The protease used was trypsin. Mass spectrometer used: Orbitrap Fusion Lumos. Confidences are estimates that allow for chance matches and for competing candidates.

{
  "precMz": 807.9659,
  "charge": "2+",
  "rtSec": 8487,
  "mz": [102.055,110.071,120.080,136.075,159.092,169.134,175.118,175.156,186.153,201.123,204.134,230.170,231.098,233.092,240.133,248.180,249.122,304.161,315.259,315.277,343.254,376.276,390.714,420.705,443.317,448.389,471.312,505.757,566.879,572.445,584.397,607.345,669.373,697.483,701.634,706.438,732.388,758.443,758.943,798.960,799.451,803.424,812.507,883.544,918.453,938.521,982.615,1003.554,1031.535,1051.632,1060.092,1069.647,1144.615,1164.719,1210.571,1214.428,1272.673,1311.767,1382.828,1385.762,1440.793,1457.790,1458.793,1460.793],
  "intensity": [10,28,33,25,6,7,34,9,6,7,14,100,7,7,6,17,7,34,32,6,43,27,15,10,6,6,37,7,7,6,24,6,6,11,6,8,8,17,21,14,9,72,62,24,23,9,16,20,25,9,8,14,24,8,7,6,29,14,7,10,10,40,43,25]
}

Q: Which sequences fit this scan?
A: [TMT6plex]-LQILDAVSLEER, probability 0.99

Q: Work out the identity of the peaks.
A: 175.12 = y1; 304.16 = y2; 732.39 = y6; 803.42 = y7; 918.45 = y8; 1031.54 = y9; 1144.62 = y10; 1272.67 = y11; 343.25 = b1; 471.31 = b2; 584.40 = b3; 697.48 = b4; 812.51 = b5; 883.54 = b6; 982.62 = b7; 1069.65 = b8; 1311.77 = b10; 1051.63 = b8-H2O; 1164.72 = b9-H2O; 315.26 = a1; 443.32 = a2; 798.96 = precursor-H2O++; 799.45 = precursor-NH3++; 201.12 = int(SL); 102.06 = imm(E); 230.17 = whole tag